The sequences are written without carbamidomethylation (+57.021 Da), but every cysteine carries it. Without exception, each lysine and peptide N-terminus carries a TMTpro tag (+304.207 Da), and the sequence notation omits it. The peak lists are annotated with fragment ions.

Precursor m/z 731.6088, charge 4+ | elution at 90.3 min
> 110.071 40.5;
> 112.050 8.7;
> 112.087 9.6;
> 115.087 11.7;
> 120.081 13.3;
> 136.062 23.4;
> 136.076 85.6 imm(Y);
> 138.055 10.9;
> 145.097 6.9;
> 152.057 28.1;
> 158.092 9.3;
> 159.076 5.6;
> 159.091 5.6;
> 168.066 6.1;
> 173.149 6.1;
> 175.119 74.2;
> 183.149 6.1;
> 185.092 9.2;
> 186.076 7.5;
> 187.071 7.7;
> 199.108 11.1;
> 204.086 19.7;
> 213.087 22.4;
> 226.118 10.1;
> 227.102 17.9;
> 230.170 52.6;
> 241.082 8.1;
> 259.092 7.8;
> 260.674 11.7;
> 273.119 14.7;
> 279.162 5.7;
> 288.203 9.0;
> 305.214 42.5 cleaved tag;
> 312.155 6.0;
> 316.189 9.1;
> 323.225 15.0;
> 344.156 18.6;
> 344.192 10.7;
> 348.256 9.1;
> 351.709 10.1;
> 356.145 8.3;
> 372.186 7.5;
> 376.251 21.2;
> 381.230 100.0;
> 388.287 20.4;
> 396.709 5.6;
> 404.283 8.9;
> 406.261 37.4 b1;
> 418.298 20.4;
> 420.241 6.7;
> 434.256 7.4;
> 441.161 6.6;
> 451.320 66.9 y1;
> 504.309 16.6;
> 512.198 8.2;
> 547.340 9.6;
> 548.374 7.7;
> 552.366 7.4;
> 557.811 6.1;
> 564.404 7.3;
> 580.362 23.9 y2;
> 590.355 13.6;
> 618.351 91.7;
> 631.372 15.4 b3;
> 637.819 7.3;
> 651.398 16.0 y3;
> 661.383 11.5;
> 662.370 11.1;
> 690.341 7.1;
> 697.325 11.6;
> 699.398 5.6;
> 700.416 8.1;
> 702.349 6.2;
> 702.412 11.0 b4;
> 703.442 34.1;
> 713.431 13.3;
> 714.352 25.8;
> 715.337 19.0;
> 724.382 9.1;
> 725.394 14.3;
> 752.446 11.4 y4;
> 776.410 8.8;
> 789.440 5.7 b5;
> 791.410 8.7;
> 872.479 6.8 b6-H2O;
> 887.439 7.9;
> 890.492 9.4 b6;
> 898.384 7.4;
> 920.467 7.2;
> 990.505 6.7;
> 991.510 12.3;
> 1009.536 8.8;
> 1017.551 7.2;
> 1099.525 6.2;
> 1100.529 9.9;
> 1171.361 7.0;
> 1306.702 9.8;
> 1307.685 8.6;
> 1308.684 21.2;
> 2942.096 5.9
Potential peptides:
1) TPQASTYSYETSDLCYTAEK	0.90
Mods: only the fixed ones
Theoretical neutral mass: 2922.4090 Da
Precursor error: -1.0 ppm
Matched intensity: 21%
Bond coverage: 9 of 19
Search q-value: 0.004
Organism: Homo sapiens
Observed mass: 2922.406 Da
Order not fixed by the main ion series: P2-Q3, Y7-Y16

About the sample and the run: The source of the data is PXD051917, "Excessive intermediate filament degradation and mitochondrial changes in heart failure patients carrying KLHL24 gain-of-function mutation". Sample origin: Homo sapiens. Cardiomyocytes were lysed in SDS, reduced, alkylated, digested with trypsin, labelled with TMTpro, pooled and split into 20 high-pH fractions. FFPE heart tissue was digested label-free. Both were run on nanoLC C18 with Orbitrap Exploris 480 DDA. The peptides result from digestion with trypsin. Note that the data were acquired on Orbitrap Exploris 480 with HCD fragmentation.